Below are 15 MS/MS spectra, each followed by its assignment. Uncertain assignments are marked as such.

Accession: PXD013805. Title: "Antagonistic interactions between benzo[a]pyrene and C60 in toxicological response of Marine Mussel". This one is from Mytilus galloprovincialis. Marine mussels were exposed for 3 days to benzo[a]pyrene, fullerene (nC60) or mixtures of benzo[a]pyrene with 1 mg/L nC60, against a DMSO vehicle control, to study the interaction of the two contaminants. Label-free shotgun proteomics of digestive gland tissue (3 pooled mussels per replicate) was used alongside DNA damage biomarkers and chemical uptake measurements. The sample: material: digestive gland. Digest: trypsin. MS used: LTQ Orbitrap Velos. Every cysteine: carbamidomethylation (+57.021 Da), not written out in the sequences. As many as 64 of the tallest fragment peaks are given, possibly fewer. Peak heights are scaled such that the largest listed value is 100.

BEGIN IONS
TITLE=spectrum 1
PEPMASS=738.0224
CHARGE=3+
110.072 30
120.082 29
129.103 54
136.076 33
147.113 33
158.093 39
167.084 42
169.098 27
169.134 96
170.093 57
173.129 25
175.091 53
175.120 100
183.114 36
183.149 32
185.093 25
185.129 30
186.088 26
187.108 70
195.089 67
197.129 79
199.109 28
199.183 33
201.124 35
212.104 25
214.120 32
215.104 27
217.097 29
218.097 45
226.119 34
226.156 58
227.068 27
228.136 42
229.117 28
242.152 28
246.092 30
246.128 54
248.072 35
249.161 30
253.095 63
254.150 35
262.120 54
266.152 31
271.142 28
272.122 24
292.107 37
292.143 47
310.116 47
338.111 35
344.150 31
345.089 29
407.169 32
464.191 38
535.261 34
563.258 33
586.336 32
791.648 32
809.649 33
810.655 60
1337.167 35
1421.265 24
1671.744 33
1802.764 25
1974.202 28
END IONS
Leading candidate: unidentified
Observed mass: 2211.045 Da

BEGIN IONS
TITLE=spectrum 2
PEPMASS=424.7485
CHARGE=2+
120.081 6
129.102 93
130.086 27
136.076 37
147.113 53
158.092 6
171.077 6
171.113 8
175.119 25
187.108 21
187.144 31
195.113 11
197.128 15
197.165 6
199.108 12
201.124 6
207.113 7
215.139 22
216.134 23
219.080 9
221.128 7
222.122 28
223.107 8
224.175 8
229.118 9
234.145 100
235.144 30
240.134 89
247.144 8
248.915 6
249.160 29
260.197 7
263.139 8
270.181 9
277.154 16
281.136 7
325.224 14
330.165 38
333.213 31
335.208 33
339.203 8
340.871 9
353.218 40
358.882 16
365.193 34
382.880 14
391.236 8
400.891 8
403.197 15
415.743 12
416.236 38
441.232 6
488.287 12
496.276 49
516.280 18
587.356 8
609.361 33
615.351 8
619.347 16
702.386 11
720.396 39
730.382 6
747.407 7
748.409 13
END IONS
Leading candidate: KTLDMIK, probability 0.85 or other, probability 0.15
Mods: none
Molecular formula: C37H69N9O11S
Backbone bonds with an ion: 5 of 6
Observed mass: 847.482 Da
Assigned peaks: [(129.102, "y1-H2O"), (130.086, "y1-NH3"), (147.113, "y1"), (260.197, "y2"), (325.224, "b3-H2O"), (391.236, "y3"), (415.743, "prec-H2O++"), (416.236, "prec-NH3++"), (441.232, "b4-NH3"), (619.347, "y5"), (702.386, "b6"), (720.396, "y6")]

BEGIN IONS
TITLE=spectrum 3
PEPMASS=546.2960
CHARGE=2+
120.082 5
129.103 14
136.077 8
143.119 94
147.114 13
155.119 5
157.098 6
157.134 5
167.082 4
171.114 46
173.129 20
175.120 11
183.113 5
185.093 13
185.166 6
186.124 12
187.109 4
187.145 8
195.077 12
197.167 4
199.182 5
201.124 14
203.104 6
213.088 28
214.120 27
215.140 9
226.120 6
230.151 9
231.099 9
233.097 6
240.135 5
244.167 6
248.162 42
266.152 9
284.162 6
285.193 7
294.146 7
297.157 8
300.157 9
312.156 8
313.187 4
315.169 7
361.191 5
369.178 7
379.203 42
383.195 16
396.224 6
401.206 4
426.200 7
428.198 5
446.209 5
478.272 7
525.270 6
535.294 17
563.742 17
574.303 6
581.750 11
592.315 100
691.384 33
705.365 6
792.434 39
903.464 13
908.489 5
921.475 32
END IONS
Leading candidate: LGEEEMKKK, probability 0.40 or IGEKEMRTK, probability 0.05 or other, probability 0.55
Different peptides fit this precursor.
Observed mass: 1090.577 Da
Assigned peaks (top candidate): [(129.103, "y1-H2O"), (143.119, "a2"), (147.114, "y1"), (171.114, "b2"), (300.157, "b3"), (792.434, "y6"), (903.464, "y7-H2O"), (921.475, "y7")]

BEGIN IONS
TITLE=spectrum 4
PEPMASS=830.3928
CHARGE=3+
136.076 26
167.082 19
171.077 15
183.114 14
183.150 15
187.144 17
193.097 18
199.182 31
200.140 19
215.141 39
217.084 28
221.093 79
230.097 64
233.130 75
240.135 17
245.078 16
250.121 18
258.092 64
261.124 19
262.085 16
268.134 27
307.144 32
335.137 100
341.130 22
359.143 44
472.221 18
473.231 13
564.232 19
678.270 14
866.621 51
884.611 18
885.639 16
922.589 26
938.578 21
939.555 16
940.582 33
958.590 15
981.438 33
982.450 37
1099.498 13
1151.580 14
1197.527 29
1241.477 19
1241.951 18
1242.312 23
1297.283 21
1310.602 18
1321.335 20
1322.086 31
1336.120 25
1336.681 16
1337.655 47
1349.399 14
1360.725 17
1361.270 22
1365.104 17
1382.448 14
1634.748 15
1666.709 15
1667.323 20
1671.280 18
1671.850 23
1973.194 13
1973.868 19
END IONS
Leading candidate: YGNLPYPCTLITDFRNPCCK, probability 0.90
Mods: only the fixed ones
Molecular formula: C109H165N29O32S3
Backbone bonds with an ion: 8 of 19
Protein: Uncharacterized protein (MGAL_10B052869, A0A8B6GX65)
Observed mass: 2488.157 Da
Assigned peaks: [(136.076, "immonium Y"), (193.097, "a2"), (221.093, "b2"), (307.144, "y2"), (335.137, "b3"), (472.221, "int PCTL"), (564.232, "y4"), (678.270, "y5"), (981.438, "y7"), (982.450, "y7 13C"), (1197.527, "y9"), (1310.602, "y10")]

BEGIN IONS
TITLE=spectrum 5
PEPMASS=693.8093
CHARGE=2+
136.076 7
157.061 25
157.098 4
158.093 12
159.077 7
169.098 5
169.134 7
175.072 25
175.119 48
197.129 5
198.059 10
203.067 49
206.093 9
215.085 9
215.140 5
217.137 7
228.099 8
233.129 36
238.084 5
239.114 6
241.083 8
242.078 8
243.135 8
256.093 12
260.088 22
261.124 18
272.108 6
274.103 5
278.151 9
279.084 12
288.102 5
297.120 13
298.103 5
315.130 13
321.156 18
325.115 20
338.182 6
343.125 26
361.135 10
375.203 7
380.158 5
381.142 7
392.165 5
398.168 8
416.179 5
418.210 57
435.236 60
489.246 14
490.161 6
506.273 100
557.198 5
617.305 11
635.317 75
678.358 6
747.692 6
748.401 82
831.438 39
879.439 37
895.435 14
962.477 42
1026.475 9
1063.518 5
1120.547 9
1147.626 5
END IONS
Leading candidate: none found
Observed mass: 1385.604 Da

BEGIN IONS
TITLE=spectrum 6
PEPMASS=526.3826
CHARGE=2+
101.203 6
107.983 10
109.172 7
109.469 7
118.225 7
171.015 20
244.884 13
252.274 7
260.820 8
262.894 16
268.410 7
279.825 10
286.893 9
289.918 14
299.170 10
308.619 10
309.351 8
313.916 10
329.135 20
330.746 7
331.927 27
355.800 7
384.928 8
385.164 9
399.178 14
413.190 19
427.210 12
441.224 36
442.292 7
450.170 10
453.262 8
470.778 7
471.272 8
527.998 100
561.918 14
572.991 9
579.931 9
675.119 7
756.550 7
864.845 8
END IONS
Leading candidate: no reliable match
Observed mass: 1050.751 Da

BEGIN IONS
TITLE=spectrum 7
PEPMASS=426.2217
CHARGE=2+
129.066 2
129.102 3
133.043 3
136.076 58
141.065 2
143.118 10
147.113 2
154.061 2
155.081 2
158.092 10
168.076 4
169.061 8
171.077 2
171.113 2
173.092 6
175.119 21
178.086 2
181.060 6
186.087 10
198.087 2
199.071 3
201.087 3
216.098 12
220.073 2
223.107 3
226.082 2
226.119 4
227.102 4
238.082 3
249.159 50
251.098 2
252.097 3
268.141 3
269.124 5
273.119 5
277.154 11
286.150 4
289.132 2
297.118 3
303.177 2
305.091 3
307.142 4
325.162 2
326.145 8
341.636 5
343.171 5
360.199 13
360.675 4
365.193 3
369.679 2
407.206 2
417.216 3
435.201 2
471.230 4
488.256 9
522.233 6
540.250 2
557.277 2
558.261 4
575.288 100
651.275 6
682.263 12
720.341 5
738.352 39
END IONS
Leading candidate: IYSQGQR, probability 0.98
Mods: none
Molecular formula: C36H58N12O12
Backbone bonds with an ion: 6 of 6
Protein: Uncharacterized protein (MGAL_10B087221, A0A8B6CZF3)
Observed mass: 850.429 Da
Assigned peaks: [(136.076, "immonium Y"), (158.092, "y1-NH3"), (175.119, "y1"), (186.087, "int QG"), (198.087, "int SQ-H2O"), (216.098, "int SQ"), (249.159, "a2"), (273.119, "int SQG"), (277.154, "b2"), (286.150, "y2-NH3"), (303.177, "y2"), (343.171, "y3-NH3"), (360.199, "y3"), (360.675, "y6-H2O++"), (369.679, "y6++"), (417.216, "prec-H2O++"), (471.230, "y4-NH3"), (488.256, "y4"), (557.277, "y5-H2O"), (558.261, "y5-NH3"), (575.288, "y5"), (720.341, "y6-H2O"), (738.352, "y6")]

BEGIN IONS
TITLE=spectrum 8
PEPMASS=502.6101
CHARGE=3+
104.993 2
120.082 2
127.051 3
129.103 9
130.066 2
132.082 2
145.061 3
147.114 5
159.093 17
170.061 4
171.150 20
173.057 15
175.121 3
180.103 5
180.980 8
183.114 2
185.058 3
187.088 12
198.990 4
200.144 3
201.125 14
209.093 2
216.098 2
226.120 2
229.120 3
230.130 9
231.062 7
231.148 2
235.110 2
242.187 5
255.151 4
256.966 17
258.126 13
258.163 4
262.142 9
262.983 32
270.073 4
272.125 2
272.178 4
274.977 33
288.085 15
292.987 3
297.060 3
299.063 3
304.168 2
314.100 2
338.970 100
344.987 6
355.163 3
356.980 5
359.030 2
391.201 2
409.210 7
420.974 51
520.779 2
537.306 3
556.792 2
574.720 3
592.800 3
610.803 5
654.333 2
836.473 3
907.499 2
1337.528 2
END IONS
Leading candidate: VVGDDIAWLKFDK, probability 0.90
Mods: none
Molecular formula: C71H108N16O20
Backbone bonds with an ion: 7 of 12
Protein: phosphoenolpyruvate carboxykinase (GTP) (MGAL_10B018446, A0A8B6CG53)
Observed mass: 1504.808 Da
Assigned peaks: [(120.082, "immonium F"), (129.103, "y1-H2O"), (147.114, "y1"), (159.093, "immonium W"), (171.150, "a2"), (262.142, "y2"), (391.201, "y3-H2O"), (409.210, "y3"), (537.306, "y4"), (654.333, "y11++"), (836.473, "y6"), (907.499, "y7")]

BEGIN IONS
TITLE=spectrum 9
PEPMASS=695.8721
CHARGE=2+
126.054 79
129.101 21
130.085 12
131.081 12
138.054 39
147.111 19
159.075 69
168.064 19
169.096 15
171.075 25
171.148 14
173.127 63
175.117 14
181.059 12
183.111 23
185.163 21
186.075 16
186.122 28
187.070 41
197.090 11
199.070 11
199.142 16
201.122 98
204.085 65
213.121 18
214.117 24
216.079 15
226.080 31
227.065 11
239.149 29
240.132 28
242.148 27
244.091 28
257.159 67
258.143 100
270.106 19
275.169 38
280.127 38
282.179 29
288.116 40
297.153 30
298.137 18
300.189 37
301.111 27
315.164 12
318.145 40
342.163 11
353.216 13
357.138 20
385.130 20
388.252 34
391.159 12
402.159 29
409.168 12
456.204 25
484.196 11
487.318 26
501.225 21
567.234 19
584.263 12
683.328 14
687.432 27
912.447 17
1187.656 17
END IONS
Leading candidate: no confident match
Observed mass: 1389.730 Da

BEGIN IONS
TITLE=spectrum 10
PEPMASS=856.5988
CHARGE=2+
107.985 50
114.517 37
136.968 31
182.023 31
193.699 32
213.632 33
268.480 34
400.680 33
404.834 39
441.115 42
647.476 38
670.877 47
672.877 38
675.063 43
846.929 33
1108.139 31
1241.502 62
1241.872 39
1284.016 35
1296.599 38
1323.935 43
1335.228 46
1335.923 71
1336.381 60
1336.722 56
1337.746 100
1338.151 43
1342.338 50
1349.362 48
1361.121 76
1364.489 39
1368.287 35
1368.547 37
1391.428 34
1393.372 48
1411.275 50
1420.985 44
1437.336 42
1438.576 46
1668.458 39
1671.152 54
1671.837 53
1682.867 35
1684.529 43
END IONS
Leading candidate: no confident match
Observed mass: 1711.183 Da

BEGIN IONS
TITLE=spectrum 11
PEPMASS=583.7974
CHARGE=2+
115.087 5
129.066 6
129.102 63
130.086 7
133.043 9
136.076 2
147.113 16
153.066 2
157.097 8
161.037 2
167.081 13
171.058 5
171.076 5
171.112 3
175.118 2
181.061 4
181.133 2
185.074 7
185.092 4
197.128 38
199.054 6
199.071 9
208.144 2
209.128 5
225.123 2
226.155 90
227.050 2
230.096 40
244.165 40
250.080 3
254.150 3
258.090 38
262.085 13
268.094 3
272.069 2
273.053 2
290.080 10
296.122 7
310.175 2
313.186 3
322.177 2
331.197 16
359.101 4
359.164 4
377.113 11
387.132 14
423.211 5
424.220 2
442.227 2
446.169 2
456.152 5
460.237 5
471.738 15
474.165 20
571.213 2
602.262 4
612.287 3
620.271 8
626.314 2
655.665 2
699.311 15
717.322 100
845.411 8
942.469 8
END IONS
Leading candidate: KPESPCHSPK, probability 0.60 or other, probability 0.40
Observed mass: 1165.580 Da
Assigned peaks: [(129.102, "y1-H2O"), (130.086, "y1-NH3"), (133.043, "immonium C(cam)"), (147.113, "y1"), (208.144, "b2-H2O"), (209.128, "b2-NH3"), (226.155, "b2"), (244.165, "y2"), (313.186, "y3-H2O"), (331.197, "y3"), (424.220, "b4-H2O"), (442.227, "b4"), (474.165, "int ESPC"), (571.213, "int PESPC"), (699.311, "b6")]

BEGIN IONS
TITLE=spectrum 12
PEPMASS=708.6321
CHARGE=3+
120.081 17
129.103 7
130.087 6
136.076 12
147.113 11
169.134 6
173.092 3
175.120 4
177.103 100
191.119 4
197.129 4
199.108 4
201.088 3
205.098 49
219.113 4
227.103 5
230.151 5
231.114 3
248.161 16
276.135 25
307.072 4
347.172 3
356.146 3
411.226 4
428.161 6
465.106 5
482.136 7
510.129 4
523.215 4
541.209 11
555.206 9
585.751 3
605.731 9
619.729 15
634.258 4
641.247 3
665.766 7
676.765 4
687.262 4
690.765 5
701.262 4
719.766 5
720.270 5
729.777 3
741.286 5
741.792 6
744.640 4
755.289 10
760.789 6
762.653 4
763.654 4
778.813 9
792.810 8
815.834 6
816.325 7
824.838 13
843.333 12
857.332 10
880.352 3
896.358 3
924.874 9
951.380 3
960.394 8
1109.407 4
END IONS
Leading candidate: none found
Observed mass: 2122.874 Da

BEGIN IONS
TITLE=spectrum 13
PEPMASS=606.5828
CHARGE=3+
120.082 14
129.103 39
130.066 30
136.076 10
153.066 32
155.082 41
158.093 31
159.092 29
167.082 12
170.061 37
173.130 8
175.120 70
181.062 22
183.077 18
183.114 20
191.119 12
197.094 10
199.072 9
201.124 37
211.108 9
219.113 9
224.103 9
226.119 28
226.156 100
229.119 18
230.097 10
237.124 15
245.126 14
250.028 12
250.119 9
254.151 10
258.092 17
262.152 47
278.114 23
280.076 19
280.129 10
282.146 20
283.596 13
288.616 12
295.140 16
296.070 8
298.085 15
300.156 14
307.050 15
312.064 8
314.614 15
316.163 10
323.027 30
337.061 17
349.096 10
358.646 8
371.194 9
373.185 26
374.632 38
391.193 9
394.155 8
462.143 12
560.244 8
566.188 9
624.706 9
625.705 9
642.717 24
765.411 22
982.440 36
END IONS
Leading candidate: unidentified
Observed mass: 1816.727 Da

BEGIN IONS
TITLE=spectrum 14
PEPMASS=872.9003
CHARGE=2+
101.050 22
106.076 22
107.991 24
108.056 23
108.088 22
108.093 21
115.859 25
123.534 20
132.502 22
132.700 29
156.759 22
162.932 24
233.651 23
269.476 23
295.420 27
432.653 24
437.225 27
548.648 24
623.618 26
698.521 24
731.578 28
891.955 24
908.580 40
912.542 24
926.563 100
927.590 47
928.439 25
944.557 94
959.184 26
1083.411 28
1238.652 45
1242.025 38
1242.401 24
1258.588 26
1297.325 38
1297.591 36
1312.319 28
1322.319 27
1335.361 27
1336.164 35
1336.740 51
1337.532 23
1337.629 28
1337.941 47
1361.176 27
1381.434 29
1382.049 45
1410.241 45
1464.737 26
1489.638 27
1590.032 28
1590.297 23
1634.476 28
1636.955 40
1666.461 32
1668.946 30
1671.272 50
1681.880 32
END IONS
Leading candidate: unassigned
Observed mass: 1743.786 Da

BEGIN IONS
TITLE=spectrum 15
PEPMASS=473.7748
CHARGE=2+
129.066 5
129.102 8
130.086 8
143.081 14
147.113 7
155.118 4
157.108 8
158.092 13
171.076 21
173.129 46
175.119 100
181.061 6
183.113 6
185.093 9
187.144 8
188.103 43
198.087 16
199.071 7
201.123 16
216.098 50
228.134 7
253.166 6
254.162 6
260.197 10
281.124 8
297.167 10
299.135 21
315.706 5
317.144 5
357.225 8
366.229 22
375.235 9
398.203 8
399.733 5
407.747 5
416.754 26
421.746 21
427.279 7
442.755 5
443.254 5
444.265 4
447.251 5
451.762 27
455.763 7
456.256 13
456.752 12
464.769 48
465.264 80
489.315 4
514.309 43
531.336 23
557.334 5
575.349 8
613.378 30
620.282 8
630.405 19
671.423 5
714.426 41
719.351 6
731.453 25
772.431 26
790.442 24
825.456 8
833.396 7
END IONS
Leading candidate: NTTVSLRR, probability 0.85 or other, probability 0.15
Mods: none
Molecular formula: C38H71N15O13
Backbone bonds with an ion: 5 of 7
Protein: Ribosomal protein L15 (MGAL_10B017926, A0A8B6GIJ9)
Observed mass: 945.535 Da
Assigned peaks: [(157.108, "y1-H2O"), (158.092, "y1-NH3"), (173.129, "int TV-CO"), (175.119, "y1"), (183.113, "int TV-H2O"), (188.103, "a2"), (198.087, "b2-H2O"), (199.071, "b2-NH3"), (201.123, "int TV"), (216.098, "b2"), (299.135, "b3-H2O"), (315.706, "y5++"), (317.144, "b3"), (357.225, "y6-H2O++"), (366.229, "y6++"), (398.203, "b4-H2O"), (407.747, "y7-H2O++"), (416.754, "y7++"), (427.279, "y3-NH3"), (464.769, "prec-H2O++"), (465.264, "prec-NH3++"), (514.309, "y4-NH3"), (531.336, "y4"), (613.378, "y5-NH3"), (630.405, "y5"), (714.426, "y6-NH3"), (731.453, "y6"), (772.431, "b7")]